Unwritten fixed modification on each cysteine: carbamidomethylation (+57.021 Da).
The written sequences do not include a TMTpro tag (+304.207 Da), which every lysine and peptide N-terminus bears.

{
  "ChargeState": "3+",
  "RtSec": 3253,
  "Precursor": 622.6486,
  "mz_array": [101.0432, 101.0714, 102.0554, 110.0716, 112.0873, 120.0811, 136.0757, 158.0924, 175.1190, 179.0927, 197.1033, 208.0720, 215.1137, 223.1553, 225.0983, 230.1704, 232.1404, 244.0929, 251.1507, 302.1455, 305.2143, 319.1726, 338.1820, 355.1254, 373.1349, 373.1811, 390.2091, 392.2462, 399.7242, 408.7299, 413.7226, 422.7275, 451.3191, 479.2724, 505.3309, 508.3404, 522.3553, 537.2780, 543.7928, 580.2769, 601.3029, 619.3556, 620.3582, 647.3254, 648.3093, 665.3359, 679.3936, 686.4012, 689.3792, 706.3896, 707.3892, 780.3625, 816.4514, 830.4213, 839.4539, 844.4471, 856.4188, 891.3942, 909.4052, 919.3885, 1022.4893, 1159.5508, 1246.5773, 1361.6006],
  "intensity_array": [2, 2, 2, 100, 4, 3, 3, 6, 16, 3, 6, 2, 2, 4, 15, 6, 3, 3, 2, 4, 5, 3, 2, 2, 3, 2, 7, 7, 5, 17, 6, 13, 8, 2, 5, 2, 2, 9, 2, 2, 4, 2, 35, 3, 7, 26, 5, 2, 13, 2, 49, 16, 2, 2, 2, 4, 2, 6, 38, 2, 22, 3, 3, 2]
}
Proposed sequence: SLDSHIEDQFASGR
P(correct): 99%
Lower-ranked matches: -
Mods: only the fixed ones | Chemical formula: C73[13C]7H125N21[15N]2O28 | Theoretical neutral mass: 1864.9240 Da | Bonds covered: 13 of 13 | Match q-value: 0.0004 | Measured neutral mass: 1864.924 Da | Order not shown by the fragments: none
Peak identities: 110.0716 imm H; 707.3892 b(4); 909.4052 y(8); 620.3582 b(3); 665.3359 y(6); 1022.4893 y(9); 780.3625 y(7); 175.1190 y(1); 225.0983 int(SH); 422.7275 b(5) 2+; 689.3792 b(4)-H2O; 537.2780 y(5); 648.3093 y(6)-NH3; 390.2091 y(4); 392.2462 b(1); 197.1033 int(SH-CO); 891.3942 y(8)-H2O; 413.7226 b(5)-H2O 2+; 158.0924 y(1)-NH3; 679.3936 a(4); 305.2143 tag ion; 505.3309 b(2); 601.3029 b(8) 2+; 302.1455 y(3)-NH3; 844.4471 b(5); 223.1553 int(HI-CO); 112.0873 imm R-NH3; 373.1349 int(EDQ); 319.1726 y(3); 244.0929 int(DQ); 120.0811 imm F; 1246.5773 y(11); 1159.5508 y(10); 647.3254 y(6)-H2O; 232.1404 y(2); 816.4514 a(5); 215.1137 y(2)-NH3; 355.1254 int(EDQ-H2O); 580.2769 y(10) 2+; 102.0554 imm E; 338.1820 int(SHI); 1361.6006 y(12); 251.1507 int(HI); 543.7928 b(7) 2+; 101.0714 imm Q; 479.2724 b(6) 2+; 373.1811 y(4)-NH3

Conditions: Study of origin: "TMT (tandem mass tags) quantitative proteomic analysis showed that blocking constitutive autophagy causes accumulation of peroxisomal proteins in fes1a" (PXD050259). Sample: Arabidopsis thaliana. Recorded for this sample: material: seedlings; medium: MS solid medium. Proteolysis: trypsin. Setup: Q Exactive HF, HCD.